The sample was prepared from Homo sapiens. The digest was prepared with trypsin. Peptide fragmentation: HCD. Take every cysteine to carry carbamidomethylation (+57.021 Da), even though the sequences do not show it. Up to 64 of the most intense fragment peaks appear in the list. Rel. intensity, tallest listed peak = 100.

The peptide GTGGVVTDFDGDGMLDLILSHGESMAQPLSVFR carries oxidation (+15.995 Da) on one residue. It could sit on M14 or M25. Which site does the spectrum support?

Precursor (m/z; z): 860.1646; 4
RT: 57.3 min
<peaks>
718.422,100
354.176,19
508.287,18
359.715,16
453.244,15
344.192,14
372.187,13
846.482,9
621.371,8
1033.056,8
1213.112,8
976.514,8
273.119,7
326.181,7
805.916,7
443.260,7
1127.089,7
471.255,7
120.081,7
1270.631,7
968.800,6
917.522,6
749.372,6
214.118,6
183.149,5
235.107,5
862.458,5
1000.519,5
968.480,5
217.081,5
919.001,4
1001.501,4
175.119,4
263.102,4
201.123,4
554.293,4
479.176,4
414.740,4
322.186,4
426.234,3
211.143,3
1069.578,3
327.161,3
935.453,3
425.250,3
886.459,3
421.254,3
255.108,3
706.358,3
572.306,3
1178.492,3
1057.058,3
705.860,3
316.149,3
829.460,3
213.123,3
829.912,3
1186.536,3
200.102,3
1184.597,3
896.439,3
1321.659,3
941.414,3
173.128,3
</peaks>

ion(s): y16^2 at 886.459, y18^2 at 1000.519 and y19^2 at 1057.058 | fits: M14 | does not fit: M25. The site of modification is M14; the peptide is GTGGVVTDFDGDGM(+15.99)LDLILSHGESMAQPLSVFR.

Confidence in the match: secure
Fragment ions: F immonium = 120.08, int VT-28 = 173.13, y1 = 175.12, int PL-28 = 183.15, int AQ = 200.10, int VT = 201.12, int PL = 211.14, int GGV = 214.12, int TD = 217.08, int DF-28 = 235.11, b4-18 = 255.11, int DF = 263.10, b4 = 273.12, int VTD = 316.15, y2 = 322.19, a5 = 344.19, b5-18 = 354.18, y6^2 = 359.72, b5 = 372.19, y7-18^2 = 414.74, y3 = 421.25, int QPLS = 426.23, a6 = 443.26, b6-18 = 453.24, b6 = 471.26, int TDFD = 479.18, y4 = 508.29, b7-18 = 554.29, b7 = 572.31, y5 = 621.37, y6 = 718.42, y7-17 = 829.46, y15^2 = 829.91, y7 = 846.48, y16^2 = 886.46, y8 = 917.52, y18^2 = 1000.52, y19^2 = 1057.06, b13 = 1178.49, b24-18^2 = 1186.54, y12 = 1321.66